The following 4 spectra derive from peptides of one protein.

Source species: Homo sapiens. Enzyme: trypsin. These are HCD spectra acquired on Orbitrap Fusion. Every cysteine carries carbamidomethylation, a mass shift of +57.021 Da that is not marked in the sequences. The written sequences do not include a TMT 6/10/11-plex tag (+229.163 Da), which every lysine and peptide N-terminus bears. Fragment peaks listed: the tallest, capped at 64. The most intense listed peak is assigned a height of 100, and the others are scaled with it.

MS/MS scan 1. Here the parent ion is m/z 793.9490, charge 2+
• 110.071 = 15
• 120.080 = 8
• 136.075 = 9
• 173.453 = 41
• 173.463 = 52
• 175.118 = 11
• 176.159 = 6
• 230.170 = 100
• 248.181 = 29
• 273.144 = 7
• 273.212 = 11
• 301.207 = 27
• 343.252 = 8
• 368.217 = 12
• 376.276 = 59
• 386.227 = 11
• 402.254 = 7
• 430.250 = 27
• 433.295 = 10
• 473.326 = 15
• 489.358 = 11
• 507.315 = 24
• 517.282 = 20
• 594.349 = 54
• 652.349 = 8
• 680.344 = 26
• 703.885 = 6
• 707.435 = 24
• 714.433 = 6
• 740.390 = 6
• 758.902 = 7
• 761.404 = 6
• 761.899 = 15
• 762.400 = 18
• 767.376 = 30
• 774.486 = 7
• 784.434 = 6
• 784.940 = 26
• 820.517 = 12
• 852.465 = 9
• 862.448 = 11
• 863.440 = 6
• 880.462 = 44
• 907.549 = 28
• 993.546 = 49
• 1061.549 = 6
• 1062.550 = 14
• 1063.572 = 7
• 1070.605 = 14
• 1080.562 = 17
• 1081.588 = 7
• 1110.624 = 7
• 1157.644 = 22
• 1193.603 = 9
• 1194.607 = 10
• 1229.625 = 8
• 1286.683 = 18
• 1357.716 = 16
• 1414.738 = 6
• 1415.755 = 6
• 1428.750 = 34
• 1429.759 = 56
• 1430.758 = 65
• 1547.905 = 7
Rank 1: AESYSLISMK (99%)
Interpreted peaks:
y1 +K: 376.276
y2 +M: 507.315
y3 +S: 594.349
y4 +I: 707.435
y5 +L: 820.517
y6 +S: 907.549
y7 +Y: 1070.605
y8 +S: 1157.644
y9 +E: 1286.683
b1 +A: 301.207
b2 +E: 430.250
b3 +S: 517.282
b4 +Y: 680.344
b5 +S: 767.376
b6 +L: 880.462
b7 +I: 993.546
b6-H2O: 862.448
b9-H2O: 1193.603
a1: 273.212
a2: 402.254
a4: 652.349
a6: 852.465
prec-H2O 2+: 784.940
Y immonium: 136.075
whole tag: 230.170
b9-H2O iso1: 1194.607

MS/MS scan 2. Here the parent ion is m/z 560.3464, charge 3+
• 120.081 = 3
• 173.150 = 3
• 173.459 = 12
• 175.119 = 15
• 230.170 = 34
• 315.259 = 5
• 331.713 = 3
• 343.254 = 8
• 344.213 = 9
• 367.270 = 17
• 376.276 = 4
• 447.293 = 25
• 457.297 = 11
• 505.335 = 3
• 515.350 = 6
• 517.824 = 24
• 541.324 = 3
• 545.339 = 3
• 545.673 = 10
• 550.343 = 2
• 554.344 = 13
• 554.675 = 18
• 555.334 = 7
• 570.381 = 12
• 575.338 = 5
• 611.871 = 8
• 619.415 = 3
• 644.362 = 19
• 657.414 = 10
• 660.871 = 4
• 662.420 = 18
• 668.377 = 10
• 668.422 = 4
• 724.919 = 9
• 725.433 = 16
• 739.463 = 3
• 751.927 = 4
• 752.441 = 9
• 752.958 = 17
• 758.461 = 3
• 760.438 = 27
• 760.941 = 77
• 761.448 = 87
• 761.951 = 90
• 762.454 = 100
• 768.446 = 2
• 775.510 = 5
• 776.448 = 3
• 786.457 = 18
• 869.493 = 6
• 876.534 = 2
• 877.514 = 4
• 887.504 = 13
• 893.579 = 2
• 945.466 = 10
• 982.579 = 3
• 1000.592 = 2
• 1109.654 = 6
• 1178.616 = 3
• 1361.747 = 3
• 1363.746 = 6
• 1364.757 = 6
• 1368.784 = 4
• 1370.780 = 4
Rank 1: NLLSETIFKR (99%)
Interpreted peaks:
y1 +R: 175.119
y5: 893.579
y5 2+: 447.293
y7 +SE: 1109.654
y7 2+: 555.334
y8 2+ +L: 611.871
b1 +N: 344.213
b2 +L: 457.297
b3 +L: 570.381
b4 +S: 657.414
b5 +E: 786.457
b6 +T: 887.504
b7 +I: 1000.592
b9 2+ +FK: 752.958
y2-NH3: 515.350
y3-NH3: 662.420
y3-NH3 2+: 331.713
y4-NH3: 775.510
b5-H2O: 768.446
b6-H2O: 869.493
b7-H2O: 982.579
a5: 758.461
prec-H2O 3+: 554.344
prec-NH3 3+: 554.675
F immonium: 120.081
whole tag: 230.170

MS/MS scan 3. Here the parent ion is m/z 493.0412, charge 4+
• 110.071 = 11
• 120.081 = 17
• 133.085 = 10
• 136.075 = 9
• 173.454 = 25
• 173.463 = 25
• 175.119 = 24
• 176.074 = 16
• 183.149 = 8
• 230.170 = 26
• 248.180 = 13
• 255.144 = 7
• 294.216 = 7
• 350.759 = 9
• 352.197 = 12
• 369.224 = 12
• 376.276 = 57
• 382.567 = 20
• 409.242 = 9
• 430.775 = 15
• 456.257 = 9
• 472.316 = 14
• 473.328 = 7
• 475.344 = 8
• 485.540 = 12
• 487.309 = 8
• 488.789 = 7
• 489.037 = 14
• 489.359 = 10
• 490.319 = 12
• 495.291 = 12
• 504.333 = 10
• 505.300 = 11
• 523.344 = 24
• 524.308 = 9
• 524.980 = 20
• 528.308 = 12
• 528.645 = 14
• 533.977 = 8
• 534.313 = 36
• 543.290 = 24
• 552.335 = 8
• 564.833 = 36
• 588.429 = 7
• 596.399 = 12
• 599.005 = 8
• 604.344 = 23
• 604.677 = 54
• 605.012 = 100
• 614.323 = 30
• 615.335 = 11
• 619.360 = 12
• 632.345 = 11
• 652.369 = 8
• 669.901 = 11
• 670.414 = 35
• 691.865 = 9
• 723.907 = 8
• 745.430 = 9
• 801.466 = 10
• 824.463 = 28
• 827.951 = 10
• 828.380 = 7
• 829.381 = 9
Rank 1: KLCERPLASSPPR (99%)
Interpreted peaks:
y1 +R: 175.119
y3 +PP: 369.224
y4 +S: 456.257
y5 +S: 543.290
y6 +A: 614.323
y8 +PL: 824.463
y12 2+: 691.865
b1 2+ +K: 294.216
b2 2+ +L: 350.759
b3 2+ +C: 430.775
b4 2+ +E: 495.291
b5 3+ +R: 382.567
b9 3+: 505.300
b10 3+ +S: 534.313
y2-NH3: 255.144
y3-NH3: 352.197
b5-NH3 2+: 564.833
b7-NH3 2+: 669.901
prec-NH3 4+: 488.789
whole tag: 230.170
prec-NH3 4+ iso1: 489.037

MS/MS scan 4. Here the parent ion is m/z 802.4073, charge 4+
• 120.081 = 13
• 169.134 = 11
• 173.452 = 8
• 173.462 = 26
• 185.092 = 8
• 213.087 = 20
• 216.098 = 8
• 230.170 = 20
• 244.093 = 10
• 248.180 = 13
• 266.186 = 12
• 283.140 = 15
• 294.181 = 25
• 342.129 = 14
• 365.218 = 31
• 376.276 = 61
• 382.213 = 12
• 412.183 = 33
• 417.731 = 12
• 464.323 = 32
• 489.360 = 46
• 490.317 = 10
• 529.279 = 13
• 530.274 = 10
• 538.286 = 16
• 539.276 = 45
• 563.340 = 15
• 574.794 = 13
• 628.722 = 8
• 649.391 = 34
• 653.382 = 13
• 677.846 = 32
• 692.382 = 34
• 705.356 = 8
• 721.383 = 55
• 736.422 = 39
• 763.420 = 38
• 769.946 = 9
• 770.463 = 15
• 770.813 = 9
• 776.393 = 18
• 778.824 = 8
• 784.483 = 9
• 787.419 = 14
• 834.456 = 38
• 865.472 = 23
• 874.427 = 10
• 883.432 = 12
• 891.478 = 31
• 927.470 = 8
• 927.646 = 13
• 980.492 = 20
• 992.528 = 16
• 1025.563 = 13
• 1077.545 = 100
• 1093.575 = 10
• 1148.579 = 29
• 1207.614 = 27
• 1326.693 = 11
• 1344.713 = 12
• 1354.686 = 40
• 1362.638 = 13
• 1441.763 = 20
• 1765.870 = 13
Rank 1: SFVEAAGTTNFPANEPPVAPDESCLK (99%)
Interpreted peaks:
y1 +K: 376.276
y2 +L: 489.360
y3 +C: 649.391
y4 +S: 736.422
y5 +E: 865.472
y6 +D: 980.492
y7 +P: 1077.545
y7 2+: 539.276
y8 +A: 1148.579
y8 2+: 574.794
y10 +PV: 1344.713
y11 +P: 1441.763
y11 2+: 721.383
b3 +SFV: 563.340
b4 +E: 692.382
b5 +A: 763.420
b6 +A: 834.456
b7 +G: 891.478
b8 +T: 992.528
b9 +T: 1093.575
b10 +N: 1207.614
b11 +F: 1354.686
b15: 1765.870
y7-H2O 2+: 530.274
y10-H2O: 1326.693
PD-CO internal: 185.092
PD internal: 213.087
TN internal: 216.098
NE internal: 244.093
PAN internal: 283.140
PPV internal: 294.181
PDE internal: 342.129
PPVA internal: 365.218
PANE internal: 412.183
F immonium: 120.081
whole tag: 230.170

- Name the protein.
  A-kinase anchor protein 3 (AKAP3, O75969).

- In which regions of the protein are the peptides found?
  AESYSLISMK (401-410), SFVEAAGTTNFPANEPPVAPDESCLK (549-574), NLLSETIFKR (600-609), KLCERPLASSPPR (627-639).

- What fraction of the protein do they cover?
  The sequence coverage is 59 of 853 residues, equal to 7%.